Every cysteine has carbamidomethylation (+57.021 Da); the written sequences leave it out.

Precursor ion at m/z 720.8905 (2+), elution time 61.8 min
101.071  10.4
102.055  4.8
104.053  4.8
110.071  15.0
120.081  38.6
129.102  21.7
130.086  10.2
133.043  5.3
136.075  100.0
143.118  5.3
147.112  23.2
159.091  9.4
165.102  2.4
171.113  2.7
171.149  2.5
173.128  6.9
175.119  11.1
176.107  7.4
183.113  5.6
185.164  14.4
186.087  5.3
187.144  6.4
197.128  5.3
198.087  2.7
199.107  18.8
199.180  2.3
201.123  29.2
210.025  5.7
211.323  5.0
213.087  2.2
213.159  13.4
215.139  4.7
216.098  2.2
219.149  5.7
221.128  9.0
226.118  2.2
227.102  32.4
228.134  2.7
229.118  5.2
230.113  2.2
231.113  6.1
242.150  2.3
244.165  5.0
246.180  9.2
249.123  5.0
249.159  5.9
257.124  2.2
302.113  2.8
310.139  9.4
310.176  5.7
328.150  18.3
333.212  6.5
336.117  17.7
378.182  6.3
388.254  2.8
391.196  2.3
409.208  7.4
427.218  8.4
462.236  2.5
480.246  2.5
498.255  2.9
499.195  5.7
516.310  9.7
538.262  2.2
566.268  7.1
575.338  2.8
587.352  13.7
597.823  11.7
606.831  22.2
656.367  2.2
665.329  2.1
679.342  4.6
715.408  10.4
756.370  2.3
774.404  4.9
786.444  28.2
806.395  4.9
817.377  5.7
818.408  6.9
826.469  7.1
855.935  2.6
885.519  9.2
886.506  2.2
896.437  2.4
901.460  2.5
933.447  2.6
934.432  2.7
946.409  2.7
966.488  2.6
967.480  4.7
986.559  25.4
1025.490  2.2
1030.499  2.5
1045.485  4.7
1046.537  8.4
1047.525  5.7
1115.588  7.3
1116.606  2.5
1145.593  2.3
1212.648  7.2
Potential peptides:
#1 DIPETVAQAGAAAVK | secure
PTMs: none
Precursor mass error: +3.1 ppm
Share of listed intensity explained: 35%
Backbone bonds with an ion: 10 of 14
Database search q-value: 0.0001
Peak assignments: 101.071 imm. Q | 102.055 imm. E | 129.102 y1-H2O | 130.086 y1-NH3 | 147.112 y1 | 201.123 a2 | 229.118 b2 | 242.150 int(AAV) | 246.180 y2 | 257.124 int(QAG) | 310.139 int(PET-H2O) | 328.150 int(PET) | 388.254 y4 | 427.218 int(PETV) | 498.255 int(PETVA) | 516.310 y6 | 587.352 y7 | 597.823 y13-H2O 2+ | 606.831 y13 2+ | 715.408 y8 | 786.444 y9 | 885.519 y10 | 986.559 y11 | 1212.648 y13

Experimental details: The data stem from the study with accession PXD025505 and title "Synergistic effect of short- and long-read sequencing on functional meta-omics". Recorded for this sample: organism: human gut metagenome; material: feces; clinical group: healthy; extract: protein fraction from sequential DNA/RNA/protein extraction, in-gel tryptic digest. Digested with trypsin. Note that the instrument was Q Exactive HF.